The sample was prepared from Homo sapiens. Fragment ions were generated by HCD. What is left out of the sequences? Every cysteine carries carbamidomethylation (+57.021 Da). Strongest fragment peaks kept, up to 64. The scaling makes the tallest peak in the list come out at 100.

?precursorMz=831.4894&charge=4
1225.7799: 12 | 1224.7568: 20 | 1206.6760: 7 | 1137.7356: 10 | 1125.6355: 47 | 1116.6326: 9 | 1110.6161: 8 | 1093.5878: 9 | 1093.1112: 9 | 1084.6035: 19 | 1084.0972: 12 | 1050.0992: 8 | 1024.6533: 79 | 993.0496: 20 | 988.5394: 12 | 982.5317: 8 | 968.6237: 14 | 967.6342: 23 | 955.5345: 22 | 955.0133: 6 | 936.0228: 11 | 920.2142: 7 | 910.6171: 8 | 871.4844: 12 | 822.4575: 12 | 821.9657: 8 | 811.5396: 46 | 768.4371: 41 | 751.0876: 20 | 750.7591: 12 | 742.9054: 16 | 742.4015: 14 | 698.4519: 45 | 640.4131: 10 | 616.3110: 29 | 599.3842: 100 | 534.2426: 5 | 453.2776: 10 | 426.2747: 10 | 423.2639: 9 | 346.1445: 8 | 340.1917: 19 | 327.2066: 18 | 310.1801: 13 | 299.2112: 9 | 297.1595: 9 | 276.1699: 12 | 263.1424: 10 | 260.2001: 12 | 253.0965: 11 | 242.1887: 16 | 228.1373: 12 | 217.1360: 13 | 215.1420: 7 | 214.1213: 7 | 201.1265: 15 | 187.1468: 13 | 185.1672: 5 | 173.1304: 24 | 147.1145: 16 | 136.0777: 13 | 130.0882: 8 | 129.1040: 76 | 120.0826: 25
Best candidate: (+42.01)-SYKVEVKIKPSTLQVENISIGGVLVPLELK
Probability correct: 90%
PTMs: acetylation on the N-terminus
Mass error: +3.7 ppm
Backbone bonds with an ion: 10 of 29
Source protein: CB1 cannabinoid receptor-interacting protein 1 (CNRIP1, Q96F85)
Protein positions: 45-74
Organism: Homo sapiens
Precursor neutral mass: 3321.928 Da
Order not fixed by the main ion series: S1-I18, P26-E28
Assignments: 147.1145 y1, 260.2001 y2, 599.3842 y5, 698.4519 y6, 811.5396 y7, 910.6171 y8, 967.6342 y9, 1024.6533 y10, 1137.7356 y11, 1224.7568 y12, 1050.0992 b18++, 129.1040 y1-H2O, 130.0882 y1-NH3, 242.1887 y2-H2O, 1084.6035 b19-H2O++, 214.1213 int(GGV), 228.1373 int(IGG), 327.2066 int(IGGV), 340.1917 int(PLE), 426.2747 int(IKPS), 453.2776 int(PLEL), 136.0777 imm Y